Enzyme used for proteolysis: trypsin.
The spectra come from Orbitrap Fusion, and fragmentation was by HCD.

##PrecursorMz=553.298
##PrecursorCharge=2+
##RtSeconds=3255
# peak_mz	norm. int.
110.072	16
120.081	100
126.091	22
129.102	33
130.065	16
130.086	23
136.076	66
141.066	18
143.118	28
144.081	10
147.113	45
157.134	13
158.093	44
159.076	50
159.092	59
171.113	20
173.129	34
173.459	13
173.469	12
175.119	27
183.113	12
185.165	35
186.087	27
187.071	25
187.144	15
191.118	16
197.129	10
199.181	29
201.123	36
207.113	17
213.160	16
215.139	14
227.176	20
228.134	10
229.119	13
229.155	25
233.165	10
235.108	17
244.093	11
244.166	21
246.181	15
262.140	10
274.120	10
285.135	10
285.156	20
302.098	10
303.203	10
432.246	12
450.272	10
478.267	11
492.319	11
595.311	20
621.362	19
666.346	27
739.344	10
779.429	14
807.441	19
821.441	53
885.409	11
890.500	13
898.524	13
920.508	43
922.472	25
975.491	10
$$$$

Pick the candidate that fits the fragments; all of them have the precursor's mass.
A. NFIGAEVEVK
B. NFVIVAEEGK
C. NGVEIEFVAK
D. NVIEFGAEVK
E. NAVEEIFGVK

E, which is NAVEEIFGVK. The b and y ions that match come to 2 for A, 1 for B, 1 for C, 2 for D and 8 for E.

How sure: high
Identified fragments:
- immonium F, 120.081
- y1-H2O, 129.102
- y1-NH3, 130.086
- y1, 147.113
- a2, 158.093
- b2, 186.087
- y2-NH3, 229.155
- y2, 246.181
- b3, 285.156
- y3, 303.203
- y4, 450.272
- y7, 821.441
- y8, 920.508